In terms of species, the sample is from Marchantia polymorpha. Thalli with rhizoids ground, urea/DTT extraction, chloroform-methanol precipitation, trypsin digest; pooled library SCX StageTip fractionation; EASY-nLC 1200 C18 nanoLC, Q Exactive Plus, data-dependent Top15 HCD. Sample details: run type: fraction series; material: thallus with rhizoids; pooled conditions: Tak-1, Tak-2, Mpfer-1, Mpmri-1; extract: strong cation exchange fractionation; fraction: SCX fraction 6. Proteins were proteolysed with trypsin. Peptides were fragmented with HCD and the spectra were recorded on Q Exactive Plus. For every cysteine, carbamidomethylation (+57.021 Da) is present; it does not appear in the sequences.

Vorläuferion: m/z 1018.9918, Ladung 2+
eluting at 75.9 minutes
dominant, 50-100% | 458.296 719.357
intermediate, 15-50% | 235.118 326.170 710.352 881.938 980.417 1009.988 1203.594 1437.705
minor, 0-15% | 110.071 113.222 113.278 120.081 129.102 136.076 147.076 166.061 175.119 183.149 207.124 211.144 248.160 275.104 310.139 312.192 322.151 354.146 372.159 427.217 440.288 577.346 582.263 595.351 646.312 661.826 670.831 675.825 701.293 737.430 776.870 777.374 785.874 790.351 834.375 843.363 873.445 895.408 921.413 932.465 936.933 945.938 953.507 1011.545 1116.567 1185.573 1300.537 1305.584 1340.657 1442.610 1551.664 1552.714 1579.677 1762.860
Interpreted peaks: 248.160 is y2 | 458.296 is y4 | 595.351 is y5 | 737.430 is y7 | 953.507 is y9 | 1116.567 is y10 | 1203.594 is y11 | 1340.657 is y12 | 670.831 is y12^2+ | 1437.705 is y13 | 719.357 is y13^2+ | 1552.714 is y14 | 776.870 is y14^2+ | 1762.860 is y16 | 881.938 is y16^2+ | 932.465 is y17^2+ | 275.104 is b2 | 372.159 is b3 | 834.375 is b7 | 921.413 is b8 | 1300.537 is b11 | 1442.610 is b13 | 1579.677 is b14 | 790.351 is b14^2+ | 895.408 is b16^2+ | 945.938 is b17^2+ | 129.102 is y1-H2O | 440.288 is y4-H2O | 577.346 is y5-H2O | 1185.573 is y11-H2O | 661.826 is y12-H2O^2+ | 710.352 is y13-H2O^2+ | 354.146 is b3-H2O | 582.263 is b5-H2O | 936.933 is b17-H2O^2+ | 1009.988 is prec-H2O^2+ | 183.149 is internal PI-CO | 207.124 is internal PH-CO | 211.144 is internal PI | 235.118 is internal PH | 312.192 is internal TPI | 322.151 is internal PHS | 326.170 is internal PID | 427.217 is internal TPID | 110.071 is imm H | 136.076 is imm Y | 777.374 is y14^2+ isotope
Sequence: [+42.0106]-MTPIDPHSYTDAAHPLTK
Reliability: secure
Formula: C90H137N23O29S; Monoisotopic mass: 2035.9673 Da; Mass error: +0.8 ppm; Share of listed intensity explained: 87%; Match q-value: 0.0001